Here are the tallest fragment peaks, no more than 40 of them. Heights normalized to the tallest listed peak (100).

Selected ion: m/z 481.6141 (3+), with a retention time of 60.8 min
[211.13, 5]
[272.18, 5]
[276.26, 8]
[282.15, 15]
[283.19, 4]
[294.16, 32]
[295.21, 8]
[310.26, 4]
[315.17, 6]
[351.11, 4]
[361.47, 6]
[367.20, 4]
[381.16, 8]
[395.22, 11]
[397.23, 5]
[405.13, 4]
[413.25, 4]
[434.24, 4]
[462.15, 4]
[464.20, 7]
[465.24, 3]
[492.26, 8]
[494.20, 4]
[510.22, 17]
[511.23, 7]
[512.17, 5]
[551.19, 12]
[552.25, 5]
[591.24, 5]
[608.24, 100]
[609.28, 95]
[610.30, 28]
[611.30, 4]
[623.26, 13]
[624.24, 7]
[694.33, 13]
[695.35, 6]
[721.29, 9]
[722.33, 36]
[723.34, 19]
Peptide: VPLALDLLGAGEFK
Probability: 0.99
Modified residues: none
Formula: C68H111N15O19
Mass error: +1.7 ppm
Intensity explained: 48%
Bonds covered: 7 of 13
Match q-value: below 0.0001
Taxon: Bacillus subtilis
Observed mass: 1441.820 Da
Order not shown by the fragments: V1-L3, D6-L7, A10-E12, F13-K14
Assigned peaks: y(5)^2 (276.26); a(3) (282.15); y(2) (294.16); b(3) (310.26); b(4) (381.16); y(3)-18 (405.13); y(4)-18 (462.15); b(5) (494.20); y(5) (551.19); y(5) 13C (552.25); y(6) (608.24); y(7) (721.29); b(7) (722.33); b(7) 13C (723.34)

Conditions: Sample: Bacillus subtilis subsp. subtilis NCIB 3610 = ATCC 6051 = DSM 10. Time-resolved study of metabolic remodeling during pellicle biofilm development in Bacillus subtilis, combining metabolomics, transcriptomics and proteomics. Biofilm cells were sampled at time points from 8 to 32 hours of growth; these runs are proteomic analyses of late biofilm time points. The sample: strain: NCIB 3610; material: pellicle biofilm cells; time: 32 h. Protease: trypsin. Method used for fragmentation: HCD. Low-resolution MS/MS; allow 0.5 m/z on fragment masses.